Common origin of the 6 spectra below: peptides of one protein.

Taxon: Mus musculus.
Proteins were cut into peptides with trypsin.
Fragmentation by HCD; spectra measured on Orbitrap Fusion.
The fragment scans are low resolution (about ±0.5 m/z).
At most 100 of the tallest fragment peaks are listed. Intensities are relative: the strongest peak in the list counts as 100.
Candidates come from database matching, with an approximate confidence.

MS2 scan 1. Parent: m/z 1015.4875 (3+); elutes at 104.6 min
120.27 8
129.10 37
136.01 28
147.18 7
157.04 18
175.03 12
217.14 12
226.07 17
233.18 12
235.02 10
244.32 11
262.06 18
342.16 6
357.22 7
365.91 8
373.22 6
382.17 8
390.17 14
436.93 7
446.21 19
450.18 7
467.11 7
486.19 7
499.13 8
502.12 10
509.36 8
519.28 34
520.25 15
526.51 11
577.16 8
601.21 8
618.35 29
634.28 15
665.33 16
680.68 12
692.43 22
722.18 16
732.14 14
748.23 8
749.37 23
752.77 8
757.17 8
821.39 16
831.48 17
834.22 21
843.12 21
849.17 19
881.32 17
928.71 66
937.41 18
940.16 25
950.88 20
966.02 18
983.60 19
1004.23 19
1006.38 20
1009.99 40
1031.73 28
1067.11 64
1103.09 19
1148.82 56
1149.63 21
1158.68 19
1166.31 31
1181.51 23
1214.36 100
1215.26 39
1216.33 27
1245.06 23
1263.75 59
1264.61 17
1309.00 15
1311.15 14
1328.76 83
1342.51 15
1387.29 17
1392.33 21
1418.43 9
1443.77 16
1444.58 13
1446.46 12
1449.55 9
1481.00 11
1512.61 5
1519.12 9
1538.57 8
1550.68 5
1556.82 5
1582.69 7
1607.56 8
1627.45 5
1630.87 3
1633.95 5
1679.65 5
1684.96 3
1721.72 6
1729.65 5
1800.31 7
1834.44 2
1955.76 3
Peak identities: 175.03 -> y1 +R, 446.21 -> y4 +SAL, 692.43 -> y6 +FV, 821.39 -> y7 +E, 1181.51 -> y10 +CEK, 1328.76 -> y11 +F, 1443.77 -> y12 +D, 722.18 -> y12(2+), 1556.82 -> y13 +L, 1684.96 -> y14 +Q, 843.12 -> y14(2+), 1031.73 -> y17(2+) +YVD, 1067.11 -> y18(2+) +A, 1148.82 -> y19(2+) +Y, 1214.36 -> y20(2+) +M, 1263.75 -> y21(2+) +V, 1392.33 -> y23(2+) +KE, 928.71 -> y23(3+), 1449.55 -> y24(2+) +N, 262.06 -> b2 +FN, 390.17 -> b3 +K, 519.28 -> b4 +E, 618.35 -> b5 +V, 749.37 -> b6 +M, 983.60 -> b8 +YA, 157.04 -> y1-18, 342.16 -> y3-17, 373.22 -> b3-17, 834.22 -> b20(3+) or y14-18(2+), 136.01 -> imm. Y, 520.25 -> b4 isotope, 1444.58 -> y12 isotope
Proposed peptides:
1. FNKEVMYAYVDQLDFCEKEFVSALR	0.99

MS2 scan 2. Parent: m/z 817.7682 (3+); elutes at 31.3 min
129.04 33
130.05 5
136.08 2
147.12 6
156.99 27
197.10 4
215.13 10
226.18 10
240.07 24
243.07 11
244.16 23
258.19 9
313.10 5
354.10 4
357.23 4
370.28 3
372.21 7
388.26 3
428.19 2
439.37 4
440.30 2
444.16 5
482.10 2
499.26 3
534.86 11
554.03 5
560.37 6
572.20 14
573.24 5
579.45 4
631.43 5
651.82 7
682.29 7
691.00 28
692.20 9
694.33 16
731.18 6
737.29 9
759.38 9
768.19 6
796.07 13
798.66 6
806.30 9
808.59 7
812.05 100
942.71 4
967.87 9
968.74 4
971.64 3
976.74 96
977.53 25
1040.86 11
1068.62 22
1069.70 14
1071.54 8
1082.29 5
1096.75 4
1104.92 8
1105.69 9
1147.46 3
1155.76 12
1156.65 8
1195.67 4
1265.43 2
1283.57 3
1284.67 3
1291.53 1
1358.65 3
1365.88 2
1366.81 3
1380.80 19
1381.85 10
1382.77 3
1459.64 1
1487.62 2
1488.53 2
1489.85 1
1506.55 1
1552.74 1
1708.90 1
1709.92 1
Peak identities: 147.12 -> y1 +K, 244.16 -> y2 +P, 388.26 -> y4 +GS, 560.37 -> y6 +TA, 631.43 -> y7 +A, 759.38 -> y8 +Q, 971.64 -> y10 +VI, 1068.62 -> y11 +P, 534.86 -> y11(2+), 1155.76 -> y12 +S, 1283.57 -> y13 +Q, 1380.80 -> y14 +P, 691.00 -> y14(2+), 798.66 -> y16(2+) +SK, 976.74 -> y19(2+) +PMQ, 1040.86 -> y20(2+) +K, 694.33 -> y20(3+), 737.29 -> y21(3+) +E, 243.07 -> b2 +EL, 372.21 -> b3 +E, 1071.54 -> b9, 129.04 -> y1-18, 226.18 -> y2-18, 313.10 -> y3-18, 370.28 -> y4-18, 354.10 -> b3-18, 215.13 -> a2, 812.05 -> precursor-18(3+), 1069.70 -> y11 isotope, 1156.65 -> y12 isotope, 1381.85 -> y14 isotope
Proposed peptides:
1. ELEKPMQSKPQSPVIQATAGSPK	0.99

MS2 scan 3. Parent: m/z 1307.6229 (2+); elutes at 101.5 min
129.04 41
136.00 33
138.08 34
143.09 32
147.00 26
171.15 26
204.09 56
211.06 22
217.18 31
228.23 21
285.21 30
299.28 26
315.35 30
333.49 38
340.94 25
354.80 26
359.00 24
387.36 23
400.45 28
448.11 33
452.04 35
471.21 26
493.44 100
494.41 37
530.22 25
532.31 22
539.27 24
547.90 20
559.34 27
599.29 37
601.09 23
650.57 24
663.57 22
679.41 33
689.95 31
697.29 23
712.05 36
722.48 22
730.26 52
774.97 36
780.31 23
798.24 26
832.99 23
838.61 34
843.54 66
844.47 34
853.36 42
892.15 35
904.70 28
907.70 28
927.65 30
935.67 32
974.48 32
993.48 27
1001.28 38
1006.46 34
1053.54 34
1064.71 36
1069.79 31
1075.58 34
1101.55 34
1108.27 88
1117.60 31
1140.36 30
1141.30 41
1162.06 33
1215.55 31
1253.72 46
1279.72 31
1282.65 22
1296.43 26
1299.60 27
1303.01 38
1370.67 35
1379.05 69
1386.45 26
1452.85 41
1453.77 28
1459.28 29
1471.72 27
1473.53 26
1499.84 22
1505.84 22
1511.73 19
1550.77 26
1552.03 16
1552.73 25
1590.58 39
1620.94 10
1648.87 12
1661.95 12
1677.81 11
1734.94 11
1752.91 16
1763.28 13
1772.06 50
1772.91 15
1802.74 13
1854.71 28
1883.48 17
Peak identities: 147.00 -> y1 +K, 204.09 -> y2 +G, 333.49 -> y3 +E, 853.36 -> y7, 1053.54 -> y9 +SI, 1253.72 -> y11 +LS, 1772.06 -> y15, 1064.71 -> y18(2+) +KDL, 1108.27 -> y19(2+) +S, 171.15 -> b2 +GI, 285.21 -> b3 +N, 400.45 -> b4 +D, 730.26 -> b7 +SKD, 843.54 -> b8 +L, 1069.79 -> b10 +PE, 1648.87 -> b15, 129.04 -> y1-18, 143.09 -> a2, 136.00 -> imm. Y, 844.47 -> b8 isotope, 1772.91 -> y15 isotope
Proposed peptides:
1. GINDSKDLPEEYLSSIYDEIEGK	0.99

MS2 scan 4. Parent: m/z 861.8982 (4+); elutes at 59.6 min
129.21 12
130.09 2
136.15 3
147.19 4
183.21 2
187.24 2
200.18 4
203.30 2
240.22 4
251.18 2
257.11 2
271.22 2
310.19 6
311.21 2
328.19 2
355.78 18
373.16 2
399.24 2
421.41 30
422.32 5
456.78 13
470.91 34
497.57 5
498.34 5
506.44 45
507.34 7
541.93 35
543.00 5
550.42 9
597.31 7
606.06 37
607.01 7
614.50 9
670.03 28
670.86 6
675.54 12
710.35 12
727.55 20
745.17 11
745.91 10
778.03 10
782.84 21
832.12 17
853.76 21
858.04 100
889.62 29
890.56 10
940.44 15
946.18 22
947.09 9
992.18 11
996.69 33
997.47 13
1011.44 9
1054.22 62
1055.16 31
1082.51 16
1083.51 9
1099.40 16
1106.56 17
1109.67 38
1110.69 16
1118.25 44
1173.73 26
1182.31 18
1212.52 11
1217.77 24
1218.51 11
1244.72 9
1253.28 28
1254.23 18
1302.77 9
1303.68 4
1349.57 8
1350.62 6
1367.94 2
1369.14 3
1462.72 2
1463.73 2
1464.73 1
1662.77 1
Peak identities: 147.19 -> y1 +K, 310.19 -> y2 +Y, 498.34 -> y4 +GM, 1099.40 -> y9, 550.42 -> y9(2+), 1212.52 -> y10 +I, 1349.57 -> y11 +H, 675.54 -> y11(2+), 1462.72 -> y12 +I, 1662.77 -> y14 +AE, 832.12 -> y14(2+), 889.62 -> y15(2+) +D, 946.18 -> y16(2+) +L, 996.69 -> y17(2+) +T, 1054.22 -> y18(2+) +D, 1118.25 -> y19(2+) +Q, 745.91 -> y19(3+), 1182.31 -> y20(2+) +Q, 1217.77 -> y21(2+) +A, 1253.28 -> y22(2+) +A, 1302.77 -> y23(2+) +V, 1106.56 -> y29(3+), 373.16 -> b3 +KED, 710.35 -> b6 +AEH, 355.78 -> b6(2+), 421.41 -> b7(2+) +M, 940.44 -> b8 +V, 470.91 -> b8(2+), 1011.44 -> b9 +A, 506.44 -> b9(2+), 1082.51 -> b10 +A, 541.93 -> b10(2+), 606.06 -> b11(2+) +Q, 670.03 -> b12(2+) +Q, 727.55 -> b13(2+) +D, 778.03 -> b14(2+) +T, 992.18 -> b18(2+), 745.17 -> b20(3+) +IH, 1173.73 -> b21(2+) +I, 240.22 -> b2-18, 136.15 -> imm. Y, 1083.51 -> b10 isotope, 1350.62 -> y11 isotope
Proposed peptides:
1. KEDAEHMVAAQQDTLDAEIHIETENQGMYK	0.99

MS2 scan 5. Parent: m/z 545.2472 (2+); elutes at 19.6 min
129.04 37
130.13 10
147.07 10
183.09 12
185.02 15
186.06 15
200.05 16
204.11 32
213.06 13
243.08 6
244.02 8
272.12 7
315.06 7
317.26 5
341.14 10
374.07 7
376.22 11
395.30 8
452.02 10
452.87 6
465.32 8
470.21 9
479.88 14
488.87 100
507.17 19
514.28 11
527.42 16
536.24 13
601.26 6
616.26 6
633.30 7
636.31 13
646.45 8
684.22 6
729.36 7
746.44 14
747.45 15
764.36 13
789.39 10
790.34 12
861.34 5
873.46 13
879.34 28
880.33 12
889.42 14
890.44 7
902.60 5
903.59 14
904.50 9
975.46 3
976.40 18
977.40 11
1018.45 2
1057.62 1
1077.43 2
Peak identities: 147.07 -> y1 +K, 204.11 -> y2 +G, 376.22 -> y4 +GD, 507.17 -> y5 +M, 636.31 -> y6 +E, 764.36 -> y7 +Q, 879.34 -> y8 +D, 976.40 -> y9 +P, 488.87 -> y9(2+), 129.04 -> y1-18, 861.34 -> y8-18, 479.88 -> y9-18(2+), 183.09 -> a2, 536.24 -> precursor-18(2+), 880.33 -> y8 isotope, 977.40 -> y9 isotope
Proposed peptides:
1. LPDQEMGDGK	0.99

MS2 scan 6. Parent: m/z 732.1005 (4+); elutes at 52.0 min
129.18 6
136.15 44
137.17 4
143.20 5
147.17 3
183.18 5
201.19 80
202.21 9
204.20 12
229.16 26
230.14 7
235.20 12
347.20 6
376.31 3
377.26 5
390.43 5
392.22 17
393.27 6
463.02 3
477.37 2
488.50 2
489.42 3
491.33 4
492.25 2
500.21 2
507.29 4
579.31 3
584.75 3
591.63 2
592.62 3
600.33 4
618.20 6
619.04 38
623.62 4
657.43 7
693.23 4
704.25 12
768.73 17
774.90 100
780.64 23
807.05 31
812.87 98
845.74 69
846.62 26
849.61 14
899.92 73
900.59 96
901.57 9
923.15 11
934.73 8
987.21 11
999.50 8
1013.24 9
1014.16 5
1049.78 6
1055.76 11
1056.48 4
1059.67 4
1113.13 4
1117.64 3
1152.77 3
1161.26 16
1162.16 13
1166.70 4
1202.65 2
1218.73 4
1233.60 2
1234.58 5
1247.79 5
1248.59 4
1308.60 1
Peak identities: 147.17 -> y1 +K, 204.20 -> y2 +G, 376.31 -> y4 +GD, 507.29 -> y5 +M, 780.64 -> y14(2+), 923.15 -> y17(2+) +ATL, 987.21 -> y18(2+) +Q, 1055.76 -> y19(2+) +H, 704.25 -> y19(3+), 1161.26 -> y21(2+) +PN, 812.87 -> y22(3+) +N, 845.74 -> y23(3+) +V, 899.92 -> y24(3+) +Y, 229.16 -> b2 +DL, 392.22 -> b3 +Y, 491.33 -> b4 +V, 129.18 -> y1-18, 201.19 -> a2, 768.73 -> y21-18(3+) or y21-17(3+), 136.15 -> imm. Y, 393.27 -> b3 isotope
Proposed peptides:
1. DLYVNPNHQATLGQERLPDQEMGDGK	0.99

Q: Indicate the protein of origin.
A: Brefeldin A-inhibited guanine nucleotide-exchange protein 2 (Arfgef2, A2A5R2).